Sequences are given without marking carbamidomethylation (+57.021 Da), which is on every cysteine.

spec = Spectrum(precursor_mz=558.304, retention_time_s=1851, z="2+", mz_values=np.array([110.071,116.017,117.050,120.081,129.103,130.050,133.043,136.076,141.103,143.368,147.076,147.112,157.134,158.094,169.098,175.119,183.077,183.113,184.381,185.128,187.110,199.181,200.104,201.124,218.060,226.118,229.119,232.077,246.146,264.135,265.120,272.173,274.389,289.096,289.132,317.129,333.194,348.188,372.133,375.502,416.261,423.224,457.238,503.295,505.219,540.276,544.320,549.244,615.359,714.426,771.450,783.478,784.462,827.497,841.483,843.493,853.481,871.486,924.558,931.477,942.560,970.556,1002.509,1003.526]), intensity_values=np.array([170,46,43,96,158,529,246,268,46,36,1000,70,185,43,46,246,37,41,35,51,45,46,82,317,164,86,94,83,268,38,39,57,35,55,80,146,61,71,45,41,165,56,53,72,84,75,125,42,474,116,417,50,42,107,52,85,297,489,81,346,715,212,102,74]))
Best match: LACGVAQGALR (confidence 99%)
Bonds covered: 8 of 10
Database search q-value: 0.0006
From protein: Peptidoglycan recognition protein 1 (PGLYRP1, O75594)
Organism: Homo sapiens
Neutral mass: 1114.593 Da
Order not shown by the fragments: G8-L10
Peak annotations:
y1 175.119
y4 416.261
y5 544.320
y6 615.359
y7 714.426
y8 771.450
y9 931.477
y10 1002.509
b2 185.128
y1-NH3 158.094
a2 157.134
internal-ACG 289.096
internal-CGV 317.129
imm(C(cam)) 133.043

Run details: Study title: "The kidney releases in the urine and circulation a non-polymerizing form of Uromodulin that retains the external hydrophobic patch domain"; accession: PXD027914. The origin of the sample is Homo sapiens. Sample details: material: urine; method: Orbitrap Exploris 480, FAIMS 3 compensation voltages, 180 min gradient. Cleaved with trypsin. Spectra were acquired by HCD fragmentation.